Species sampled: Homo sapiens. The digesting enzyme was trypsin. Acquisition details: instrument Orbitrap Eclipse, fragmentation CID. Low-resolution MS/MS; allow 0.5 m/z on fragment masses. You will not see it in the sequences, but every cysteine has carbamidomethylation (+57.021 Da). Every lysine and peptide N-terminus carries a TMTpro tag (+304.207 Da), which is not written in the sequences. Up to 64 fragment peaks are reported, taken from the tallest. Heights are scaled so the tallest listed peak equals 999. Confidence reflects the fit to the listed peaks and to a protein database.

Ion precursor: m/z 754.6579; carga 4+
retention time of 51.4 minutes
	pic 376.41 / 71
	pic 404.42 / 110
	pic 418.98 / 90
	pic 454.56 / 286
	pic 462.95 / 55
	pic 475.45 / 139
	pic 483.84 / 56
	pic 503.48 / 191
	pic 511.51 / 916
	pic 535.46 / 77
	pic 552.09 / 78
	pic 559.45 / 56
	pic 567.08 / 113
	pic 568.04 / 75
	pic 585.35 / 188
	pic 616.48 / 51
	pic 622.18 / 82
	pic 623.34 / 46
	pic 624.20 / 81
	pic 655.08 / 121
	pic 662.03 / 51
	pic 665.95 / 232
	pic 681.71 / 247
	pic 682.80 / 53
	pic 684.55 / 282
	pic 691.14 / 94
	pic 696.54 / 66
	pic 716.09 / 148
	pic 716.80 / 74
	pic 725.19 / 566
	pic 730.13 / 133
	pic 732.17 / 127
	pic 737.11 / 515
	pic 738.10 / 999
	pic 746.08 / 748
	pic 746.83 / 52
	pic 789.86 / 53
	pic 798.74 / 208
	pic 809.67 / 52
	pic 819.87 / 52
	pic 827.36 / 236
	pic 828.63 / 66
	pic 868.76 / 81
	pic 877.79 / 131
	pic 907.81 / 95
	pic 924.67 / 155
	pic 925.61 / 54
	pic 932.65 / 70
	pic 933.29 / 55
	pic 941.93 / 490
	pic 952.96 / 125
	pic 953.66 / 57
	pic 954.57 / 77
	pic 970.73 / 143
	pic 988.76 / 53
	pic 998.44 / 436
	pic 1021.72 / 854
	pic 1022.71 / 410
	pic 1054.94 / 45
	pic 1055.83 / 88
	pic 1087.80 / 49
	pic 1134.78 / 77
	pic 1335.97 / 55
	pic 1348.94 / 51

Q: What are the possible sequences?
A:
* KVAPQNDSFGTQLPPMHQQQR [confident]

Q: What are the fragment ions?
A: 511.51: y_8++; 1021.72: y_8+; 725.19: b_8++; 941.93: b_12++; 998.44: b_13++; 1022.71: y_8+ iso1; 454.56: b_3++; 681.71: b_7++; 827.36: y_6+ or b_10++; 798.74: b_9++; 924.67: y_7+; 877.79: b_11++; 567.08: b_5++; 907.81: b_3+; 418.98: b_2++; 624.20: b_6++; 868.76: b_11-H2O++; 1134.78: y_9+; 932.65: b_12-H2O++; 696.54: y_5+; 559.45: y_4+; 462.95: y_7++; 925.61: y_7+ iso1; 1054.94: y_18++